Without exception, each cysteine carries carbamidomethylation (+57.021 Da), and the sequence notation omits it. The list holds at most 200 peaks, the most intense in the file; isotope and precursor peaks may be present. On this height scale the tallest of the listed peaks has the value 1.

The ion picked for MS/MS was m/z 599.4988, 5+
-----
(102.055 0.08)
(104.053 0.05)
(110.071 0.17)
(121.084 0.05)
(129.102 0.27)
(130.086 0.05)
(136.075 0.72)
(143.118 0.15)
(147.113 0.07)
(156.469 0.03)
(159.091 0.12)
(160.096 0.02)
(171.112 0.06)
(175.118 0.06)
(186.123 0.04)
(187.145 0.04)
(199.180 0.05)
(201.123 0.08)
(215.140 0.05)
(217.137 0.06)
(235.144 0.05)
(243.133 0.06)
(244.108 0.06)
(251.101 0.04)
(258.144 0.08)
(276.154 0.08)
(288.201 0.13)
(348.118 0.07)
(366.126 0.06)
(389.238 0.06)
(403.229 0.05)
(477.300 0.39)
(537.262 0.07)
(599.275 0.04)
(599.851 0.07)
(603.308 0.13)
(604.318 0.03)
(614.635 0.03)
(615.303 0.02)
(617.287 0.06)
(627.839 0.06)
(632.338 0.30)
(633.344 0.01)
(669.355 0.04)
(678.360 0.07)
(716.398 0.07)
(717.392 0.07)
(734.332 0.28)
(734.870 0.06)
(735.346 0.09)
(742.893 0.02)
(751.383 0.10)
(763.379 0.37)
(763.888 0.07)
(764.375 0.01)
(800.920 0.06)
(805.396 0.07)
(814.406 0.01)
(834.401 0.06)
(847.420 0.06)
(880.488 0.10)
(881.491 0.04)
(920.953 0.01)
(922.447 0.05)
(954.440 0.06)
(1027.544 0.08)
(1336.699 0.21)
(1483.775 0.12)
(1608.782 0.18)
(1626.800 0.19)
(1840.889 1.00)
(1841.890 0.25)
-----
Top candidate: GKQEAHFSLVHYAGTVDYNIMGWLEK
Assignment confidence: good, 90%
Mods: none; Error: +1.2 ppm; Cleavages seen: 9 of 25; Protein match: Myosin-6 (Myh6, Q02566); Location: 572-597
Peaks accounted for: 102.055 imm(E) | 104.053 imm(M) | 110.071 imm(H) | 129.102 y1-18 | 130.086 y1-17 | 136.075 imm(Y) | 147.113 y1 | 159.091 imm(W) | 160.096 imm(W) isotope | 186.123 b2 | 201.123 int. SL | 215.140 int. LE-28 | 243.133 int. LE | 244.108 int. GW | 258.144 y2-18 | 276.154 y2 | 389.238 y3 | 632.338 y5 | 633.344 y5 isotope | 734.870 b13^2+ | 763.379 y6 | 805.396 b15-17^2+ | 920.953 b17^2+ | 1608.782 b15-18 | 1626.800 b15 | 1840.889 b17 | 1841.890 b17 isotope

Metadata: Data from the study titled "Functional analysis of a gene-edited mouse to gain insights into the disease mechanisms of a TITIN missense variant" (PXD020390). In terms of species, the sample is from Mus musculus. The sample: material: heart. Proteins were digested with trypsin. Instrument of acquisition: Q Exactive.